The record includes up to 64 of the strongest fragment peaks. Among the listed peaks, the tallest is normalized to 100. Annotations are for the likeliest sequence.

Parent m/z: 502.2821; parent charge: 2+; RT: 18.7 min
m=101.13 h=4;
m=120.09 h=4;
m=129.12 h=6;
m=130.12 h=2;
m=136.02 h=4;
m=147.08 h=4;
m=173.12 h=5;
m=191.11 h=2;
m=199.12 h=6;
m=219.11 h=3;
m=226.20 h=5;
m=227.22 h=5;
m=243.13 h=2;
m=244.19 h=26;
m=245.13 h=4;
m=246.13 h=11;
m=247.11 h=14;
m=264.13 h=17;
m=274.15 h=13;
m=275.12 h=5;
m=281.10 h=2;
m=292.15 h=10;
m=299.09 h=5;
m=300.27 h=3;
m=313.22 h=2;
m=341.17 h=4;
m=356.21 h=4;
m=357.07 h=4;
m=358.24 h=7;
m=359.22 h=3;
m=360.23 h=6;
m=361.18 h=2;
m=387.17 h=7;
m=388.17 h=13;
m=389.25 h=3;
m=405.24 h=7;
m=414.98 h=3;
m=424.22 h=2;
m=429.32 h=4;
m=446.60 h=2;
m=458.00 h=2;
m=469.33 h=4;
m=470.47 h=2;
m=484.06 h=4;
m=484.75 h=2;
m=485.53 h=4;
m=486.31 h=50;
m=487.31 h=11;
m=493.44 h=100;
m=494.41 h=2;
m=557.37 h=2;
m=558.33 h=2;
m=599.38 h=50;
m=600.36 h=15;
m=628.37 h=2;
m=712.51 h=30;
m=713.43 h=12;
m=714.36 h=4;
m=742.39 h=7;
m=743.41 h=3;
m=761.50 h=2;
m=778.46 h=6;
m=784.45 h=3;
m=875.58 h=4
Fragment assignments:
147.08	y1 +K
244.19	y2 +P
358.24	y3 +N
429.32	y4 +A
486.31	y5 +G
599.38	y6 +L
712.51	y7 +I
875.58	y8 +Y
292.15	b2 +QY
405.24	b3 +I
129.12	y1-H2O
226.20	y2-H2O
341.17	y3-NH3
469.33	y5-NH3
274.15	b2-H2O
387.17	b3-H2O
388.17	b3-NH3
557.37	b5-H2O
628.37	b6-H2O
742.39	b7-H2O
101.13	a1
264.13	a2
493.44	prec-H2O++
136.02	imm(Y)
389.25	b3-NH3 iso1
487.31	y5 iso1
600.36	y6 iso1
713.43	y7 iso1
Rank 1: QYILGANPK
Probability: 0.99
Explained intensity: 76%
Cleavages seen: 8 of 8
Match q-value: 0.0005
Protein's organism: Ruminiclostridium cellulolyticum
Precursor neutral mass: 1002.550 Da
Order not fixed by the main ion series: none

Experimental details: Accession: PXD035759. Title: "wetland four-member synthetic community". Cell pellets lysed in SDS/DTT buffer at 60 °C, TCA/acetone precipitation, filter-aided sample preparation with Trypsin/LysC digestion; 2D-LC-MS/MS, label-free, on an Orbitrap instrument. Sample conditions: organism: Ruminiclostridium cellulolyticum + Desulfovibrio vulgaris + Methanospirillum hungatei + Methanosaeta concilii; strain: H10 + Hildenborough + JF-1 + GP6; material: cells (quad-culture cell pellet); medium: modified VM medium with 10 g/L cellulose. Digested with trypsin. Fragmentation: HCD; instrument: LTQ Orbitrap Elite. Expect fragment mass errors of up to 0.5 m/z.